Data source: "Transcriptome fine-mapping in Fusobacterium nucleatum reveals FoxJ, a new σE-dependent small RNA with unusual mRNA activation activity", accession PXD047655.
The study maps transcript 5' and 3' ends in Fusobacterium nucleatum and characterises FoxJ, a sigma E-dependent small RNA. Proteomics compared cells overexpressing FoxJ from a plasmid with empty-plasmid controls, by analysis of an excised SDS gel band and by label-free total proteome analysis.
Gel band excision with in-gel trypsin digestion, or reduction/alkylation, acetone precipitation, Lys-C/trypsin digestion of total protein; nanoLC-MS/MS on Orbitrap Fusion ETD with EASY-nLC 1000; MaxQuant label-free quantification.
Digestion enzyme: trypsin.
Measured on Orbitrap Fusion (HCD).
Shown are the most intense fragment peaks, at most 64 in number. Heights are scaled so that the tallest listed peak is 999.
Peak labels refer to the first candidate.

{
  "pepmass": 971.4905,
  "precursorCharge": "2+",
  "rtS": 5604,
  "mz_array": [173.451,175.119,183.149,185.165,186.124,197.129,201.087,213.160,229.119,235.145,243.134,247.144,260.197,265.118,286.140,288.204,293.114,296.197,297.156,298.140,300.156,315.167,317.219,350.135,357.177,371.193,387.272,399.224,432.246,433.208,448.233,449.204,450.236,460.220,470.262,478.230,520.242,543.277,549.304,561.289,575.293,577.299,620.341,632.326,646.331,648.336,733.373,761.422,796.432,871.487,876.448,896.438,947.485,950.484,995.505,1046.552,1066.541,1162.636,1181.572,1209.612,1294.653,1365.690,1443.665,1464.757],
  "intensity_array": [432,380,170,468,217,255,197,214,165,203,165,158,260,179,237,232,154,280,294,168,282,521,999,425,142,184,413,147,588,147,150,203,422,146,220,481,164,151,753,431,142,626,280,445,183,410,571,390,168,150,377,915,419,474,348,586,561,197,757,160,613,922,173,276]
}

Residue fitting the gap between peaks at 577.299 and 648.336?
For a gap of 71.037, the match is alanine (A), with residue mass 71.037.

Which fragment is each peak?
260.20 → y2
317.22 → y3
432.25 → y4
561.29 → y5
632.33 → y6
733.37 → y7
896.44 → y8
995.51 → y9
1066.54 → y10
1181.57 → y11
1294.65 → y12
1365.69 → y13
1464.76 → y14
186.12 → b2
315.17 → b3
478.23 → b4
577.30 → b5
648.34 → b6
761.42 → b7
876.45 → b8
947.49 → b9
1046.55 → b10
1209.61 → b11
543.28 → y5-H2O
297.16 → b3-H2O
298.14 → b3-NH3
460.22 → b4-H2O
450.24 → a4
549.30 → a5
620.34 → a6
201.09 → int(AE)
229.12 → int(LD)
265.12 → int(YT)
286.14 → int(DAV)
293.11 → int(EY)
300.16 → int(ALD)
350.14 → int(GEY)
371.19 → int(ALDA)
399.22 → int(VALD)
449.20 → int(GEYV)

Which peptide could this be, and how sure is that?
KGEYVALDAVYTAEDGLK
Certainty: 99%

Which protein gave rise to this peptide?
Nickel transporter (HMPREF0397_1681, D5REP6), residues 94 to 111.

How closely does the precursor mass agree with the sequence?
Calc. m/z 971.4938, error -3.4 ppm.